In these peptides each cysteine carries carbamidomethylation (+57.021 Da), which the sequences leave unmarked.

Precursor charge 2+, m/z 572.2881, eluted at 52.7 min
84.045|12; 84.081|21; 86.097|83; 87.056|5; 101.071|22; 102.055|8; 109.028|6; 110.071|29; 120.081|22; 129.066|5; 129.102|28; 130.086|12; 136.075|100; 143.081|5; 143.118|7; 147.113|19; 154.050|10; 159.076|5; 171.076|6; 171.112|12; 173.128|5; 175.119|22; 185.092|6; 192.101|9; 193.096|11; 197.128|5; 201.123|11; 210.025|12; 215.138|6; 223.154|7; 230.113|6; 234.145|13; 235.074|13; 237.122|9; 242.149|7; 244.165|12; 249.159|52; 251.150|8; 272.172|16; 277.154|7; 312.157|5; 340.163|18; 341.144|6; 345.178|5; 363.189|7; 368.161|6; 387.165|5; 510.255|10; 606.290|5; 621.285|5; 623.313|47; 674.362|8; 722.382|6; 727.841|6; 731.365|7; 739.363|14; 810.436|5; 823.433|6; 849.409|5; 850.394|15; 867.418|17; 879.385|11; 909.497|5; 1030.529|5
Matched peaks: imm E-H2O (84.045), imm K-NH3 (84.081), imm L/I (86.097), imm Q (101.071), imm E (102.055), imm F (120.081), y_1-H2O (129.102), y_1-NH3 (130.086), imm Y (136.075), y_1 (147.113), int QT (230.113), y_2 (234.145), int IQ (242.149), a_2 (249.159), b_2 (277.154), y_3-H2O (345.178), y_3 (363.189), y_4 (510.255), y_5-NH3 (621.285), y_6 (739.363), y_7-H2O (849.409), y_7-NH3 (850.394), y_7 (867.418)
Top candidate: YIQTQFESK (99%)
Protein match: Guanine nucleotide-binding protein G(o) subunit alpha (Gnao1, P18872); Residues: 303-311; Taxon: Mus musculus; Neutral mass: 1142.562 Da; Specificity: one end was not made by the enzyme; Order not fixed by the main ion series: Y1-I2, T4-Q5

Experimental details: Sample organism: Mus musculus. Sample conditions: genotype: wild type. Enzymatic digestion was performed using trypsin. Note that the data were acquired on Q Exactive Plus with HCD fragmentation.